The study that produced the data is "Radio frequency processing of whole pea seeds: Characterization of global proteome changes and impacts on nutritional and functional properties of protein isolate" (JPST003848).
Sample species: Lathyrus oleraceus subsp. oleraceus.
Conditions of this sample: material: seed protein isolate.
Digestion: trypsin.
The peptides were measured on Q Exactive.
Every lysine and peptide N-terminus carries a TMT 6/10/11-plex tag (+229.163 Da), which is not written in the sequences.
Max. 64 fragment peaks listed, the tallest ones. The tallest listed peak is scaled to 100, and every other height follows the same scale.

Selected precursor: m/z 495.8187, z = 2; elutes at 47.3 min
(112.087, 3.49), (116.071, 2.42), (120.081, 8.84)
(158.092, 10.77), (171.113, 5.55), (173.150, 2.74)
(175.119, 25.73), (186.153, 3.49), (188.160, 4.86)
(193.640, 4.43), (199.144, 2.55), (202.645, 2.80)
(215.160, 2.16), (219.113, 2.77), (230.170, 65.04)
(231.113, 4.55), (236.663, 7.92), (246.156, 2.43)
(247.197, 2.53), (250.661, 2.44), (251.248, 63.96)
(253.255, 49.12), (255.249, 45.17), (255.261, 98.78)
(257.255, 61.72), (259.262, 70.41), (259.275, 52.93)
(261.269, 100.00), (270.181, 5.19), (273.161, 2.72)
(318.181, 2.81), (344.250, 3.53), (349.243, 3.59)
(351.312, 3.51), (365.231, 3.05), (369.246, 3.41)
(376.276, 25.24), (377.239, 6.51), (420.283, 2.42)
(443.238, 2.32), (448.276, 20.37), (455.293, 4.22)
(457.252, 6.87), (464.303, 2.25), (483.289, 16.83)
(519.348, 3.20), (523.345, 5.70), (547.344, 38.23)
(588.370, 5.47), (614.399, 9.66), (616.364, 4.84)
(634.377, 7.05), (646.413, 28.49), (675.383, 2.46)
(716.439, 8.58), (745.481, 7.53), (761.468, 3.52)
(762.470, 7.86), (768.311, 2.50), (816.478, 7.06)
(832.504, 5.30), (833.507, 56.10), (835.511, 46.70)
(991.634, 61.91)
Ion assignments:
| m/z | ion |
|---|---|
| 230.170 | tag ion |
| 547.344 | b3 |
| 646.413 | b4 |
| 175.119 | y1 |
| 448.276 | b2 |
| 158.092 | y1-17 |
| 614.399 | y6 |
| 120.081 | imm(F) |
| 745.481 | b5 |
| 377.239 | b1 |
| 349.243 | a1 |
| 112.087 | imm(R-17) |
| 519.348 | a3 |
| 246.156 | y2 |
| 420.283 | a2 |
Match: FAVVVAR (0.90)
Elemental formula: C44[13C]4H80N11[15N]O10 | Calculated mass: 989.6225 Da | Error: +0.4 ppm | Explained intensity: 21% | Backbone bonds with an ion: 6 of 6 | Neutral mass: 989.623 Da